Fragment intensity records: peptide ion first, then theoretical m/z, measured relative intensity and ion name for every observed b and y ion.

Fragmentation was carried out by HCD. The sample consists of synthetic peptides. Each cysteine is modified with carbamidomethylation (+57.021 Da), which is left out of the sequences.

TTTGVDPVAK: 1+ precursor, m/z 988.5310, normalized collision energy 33
m=147.11 i=0.021 <y1> | m=203.10 i=0.025 <b2> | m=218.15 i=0.232 <y2> | m=304.15 i=0.009 <b3> | m=317.22 i=0.041 <y3> | m=361.17 i=0.052 <b4>
m=414.27 i=1.000 <y4> | m=460.24 i=0.030 <b5> | m=529.30 i=0.154 <y5> | m=575.27 i=0.083 <b6> | m=628.37 i=0.020 <y6> | m=672.32 i=0.024 <b7>
m=685.39 i=0.050 <y7> | m=771.39 i=0.044 <b8> | m=786.44 i=0.058 <y8> | m=842.43 i=0.036 <b9> | m=887.48 i=0.010 <y9>

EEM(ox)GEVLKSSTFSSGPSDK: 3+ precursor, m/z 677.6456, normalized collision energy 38
m=147.11 i=0.148 <y1> | m=223.62 i=0.020 <y4++> | m=259.09 i=0.095 <b2> | m=262.14 i=0.265 <y2> | m=349.17 i=0.116 <y3> | m=406.13 i=0.034 <b3>
m=446.22 i=0.639 <y4> | m=463.15 i=0.014 <b4> | m=503.25 i=0.754 <y5> | m=590.28 i=0.685 <y6> | m=614.30 i=0.136 <y12++> | m=670.84 i=0.035 <y13++>
m=677.31 i=1.000 <y7> | m=691.26 i=0.014 <b6> | m=720.37 i=0.020 <y14++> | m=784.89 i=0.013 <y15++> | m=813.40 i=0.036 <y16++> | m=824.38 i=0.391 <y8>
m=925.43 i=0.197 <y9> | m=1012.46 i=0.205 <y10> | m=1099.49 i=0.472 <y11> | m=1227.59 i=0.156 <y12> | m=1340.67 i=0.063 <y13>

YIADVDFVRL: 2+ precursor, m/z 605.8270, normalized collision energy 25
m=132.10 i=0.132 <y1> | m=277.15 i=0.359 <b2> | m=348.19 i=0.116 <b3> | m=463.22 i=0.064 <b4> | m=467.75 i=0.079 <y8++> | m=524.30 i=0.046 <y9++>
m=534.34 i=0.047 <y4> | m=540.28 i=0.048 <b9++> | m=562.29 i=0.051 <b5> | m=649.37 i=0.205 <y5> | m=748.44 i=0.120 <y6> | m=863.46 i=0.203 <y7>
m=934.50 i=1.000 <y8> | m=1047.58 i=0.041 <y9>

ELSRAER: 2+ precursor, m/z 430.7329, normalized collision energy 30
m=175.12 i=1.000 <y1> | m=304.16 i=0.135 <y2> | m=366.21 i=0.812 <y6++> | m=375.20 i=0.361 <y3> | m=686.35 i=0.443 <b6>

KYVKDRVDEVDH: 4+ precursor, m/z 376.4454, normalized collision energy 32
m=156.08 i=1.000 <y1> | m=271.10 i=0.299 <y2> | m=370.17 i=0.076 <y3> | m=435.21 i=0.064 <y7++> | m=492.72 i=0.097 <y8++> | m=556.77 i=0.106 <y9++>
m=606.30 i=0.042 <y10++>

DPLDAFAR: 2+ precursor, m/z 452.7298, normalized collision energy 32
m=175.12 i=0.127 <y1> | m=213.09 i=0.275 <b2> | m=232.63 i=0.001 <y4++> | m=246.16 i=0.077 <y2> | m=290.15 i=0.008 <y5++> | m=326.17 i=0.103 <b3>
m=346.69 i=0.002 <y6++> | m=393.22 i=0.140 <y3> | m=395.22 i=0.130 <y7++> | m=441.20 i=0.044 <b4> | m=464.26 i=0.557 <y4> | m=512.24 i=0.014 <b5>
m=579.29 i=1.000 <y5> | m=692.37 i=0.502 <y6> | m=789.43 i=0.019 <y7>

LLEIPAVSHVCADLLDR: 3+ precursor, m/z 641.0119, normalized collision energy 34
m=175.12 i=0.109 <y1> | m=227.18 i=0.385 <b2> | m=290.15 i=0.023 <y2> | m=356.22 i=0.279 <b3> | m=403.23 i=0.021 <y3> | m=469.30 i=0.016 <b4>
m=516.31 i=0.137 <y4> | m=549.77 i=0.124 <y9++> | m=593.29 i=0.126 <y10++> | m=631.34 i=0.031 <y5> | m=642.82 i=0.113 <y11++> | m=678.34 i=0.085 <y12++>
m=702.38 i=0.051 <y6> | m=726.87 i=1.000 <y13++> | m=783.41 i=0.083 <y14++> | m=847.93 i=0.059 <y15++> | m=862.41 i=0.313 <y7> | m=904.47 i=0.014 <y16++>
m=961.48 i=0.234 <y8> | m=1098.54 i=0.146 <y9> | m=1185.57 i=0.252 <y10> | m=1284.64 i=0.053 <y11> | m=1355.67 i=0.031 <y12> | m=1452.73 i=0.057 <y13>

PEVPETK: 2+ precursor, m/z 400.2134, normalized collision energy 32
m=147.11 i=0.169 <y1> | m=227.10 i=1.000 <b2> | m=248.16 i=0.584 <y2> | m=326.17 i=0.372 <b3> | m=377.20 i=0.051 <y3> | m=423.22 i=0.024 <b4>
m=474.26 i=0.924 <y4> | m=552.27 i=0.055 <b5> | m=573.32 i=0.304 <y5> | m=702.37 i=0.210 <y6>

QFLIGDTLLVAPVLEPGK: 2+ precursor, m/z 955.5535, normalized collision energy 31
m=147.11 i=0.071 <y1> | m=204.13 i=0.061 <y2> | m=276.13 i=0.526 <b2> | m=301.19 i=0.932 <y3> | m=389.22 i=1.000 <b3> | m=430.23 i=0.211 <y4>
m=502.30 i=0.125 <b4> | m=543.31 i=0.180 <y5> | m=739.43 i=0.710 <y7> | m=775.40 i=0.091 <b7> | m=810.47 i=0.595 <y8> | m=888.48 i=0.114 <b8>
m=909.54 i=0.424 <y9> | m=1001.57 i=0.078 <b9> | m=1022.62 i=0.365 <y10> | m=1100.64 i=0.053 <b10> | m=1135.71 i=0.205 <y11> | m=1236.76 i=0.156 <y12>
m=1351.78 i=0.112 <y13> | m=1408.80 i=0.560 <y14> | m=1521.89 i=0.205 <y15> | m=1634.97 i=0.060 <y16>

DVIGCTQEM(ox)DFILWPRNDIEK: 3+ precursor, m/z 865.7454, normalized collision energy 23
m=147.11 i=0.034 <y1> | m=215.10 i=0.403 <b2> | m=328.19 i=0.149 <b3> | m=385.21 i=0.084 <b4> | m=436.24 i=0.045 <y7++> | m=529.27 i=0.080 <y8++>
m=585.82 i=0.037 <y9++> | m=646.29 i=0.030 <b6> | m=715.89 i=0.030 <y11++> | m=773.41 i=0.066 <y12++> | m=846.92 i=0.074 <y13++> | m=871.46 i=0.111 <y7>
m=911.45 i=0.134 <y14++> | m=975.47 i=0.170 <y15++> | m=1026.00 i=0.331 <y16++> | m=1057.54 i=0.050 <y8> | m=1106.01 i=0.174 <y17++> | m=1134.52 i=1.000 <y18++>
m=1160.54 i=0.034 <b19++> | m=1191.07 i=0.214 <y19++>

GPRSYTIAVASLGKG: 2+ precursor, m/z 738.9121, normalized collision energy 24
m=204.13 i=0.372 <y2> | m=261.16 i=0.668 <y3> | m=423.73 i=0.282 <b8++> | m=473.26 i=0.541 <b9++> | m=532.31 i=0.547 <y6> | m=701.40 i=0.729 <b14++>
m=710.40 i=0.293 <y14++> | m=945.52 i=0.486 <b9> | m=1016.55 i=0.594 <b10> | m=1103.58 i=0.388 <b11> | m=1216.67 i=0.895 <b12> | m=1273.69 i=1.000 <b13>

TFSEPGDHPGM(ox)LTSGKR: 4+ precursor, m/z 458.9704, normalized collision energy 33
m=175.12 i=0.281 <y1> | m=224.14 i=0.054 <y4++> | m=249.12 i=0.257 <b2> | m=274.66 i=0.047 <y5++> | m=303.21 i=0.023 <y2> | m=321.51 i=0.036 <y9+++>
m=331.20 i=0.016 <y6++> | m=336.16 i=0.034 <b3> | m=360.24 i=0.112 <y3> | m=404.72 i=0.026 <y7++> | m=424.54 i=0.014 <y12+++> | m=433.23 i=0.021 <y8++>
m=447.27 i=0.419 <y4> | m=456.89 i=0.748 <y13+++> | m=481.76 i=0.409 <y9++> | m=548.32 i=0.332 <y5> | m=550.29 i=0.152 <y10++> | m=607.80 i=0.048 <y11++>
m=636.31 i=0.250 <y12++> | m=661.40 i=0.119 <y6> | m=684.84 i=1.000 <y13++> | m=749.36 i=0.020 <y14++> | m=792.88 i=0.027 <y15++> | m=808.43 i=0.015 <y7>
m=865.46 i=0.058 <y8> | m=962.51 i=0.232 <y9>

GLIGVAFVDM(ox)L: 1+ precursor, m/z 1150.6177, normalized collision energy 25
m=279.14 i=0.160 <y2> | m=341.22 i=0.178 <b4> | m=394.16 i=0.399 <y3> | m=440.29 i=0.311 <b5> | m=493.23 i=0.214 <y4> | m=511.32 i=0.409 <b6>
m=640.30 i=0.944 <y5> | m=658.39 i=1.000 <b7> | m=711.34 i=0.690 <y6> | m=757.46 i=0.785 <b8> | m=810.41 i=0.116 <y7> | m=867.43 i=0.431 <y8>
m=872.49 i=0.330 <b9> | m=980.51 i=0.227 <y9> | m=1019.52 i=0.387 <b10>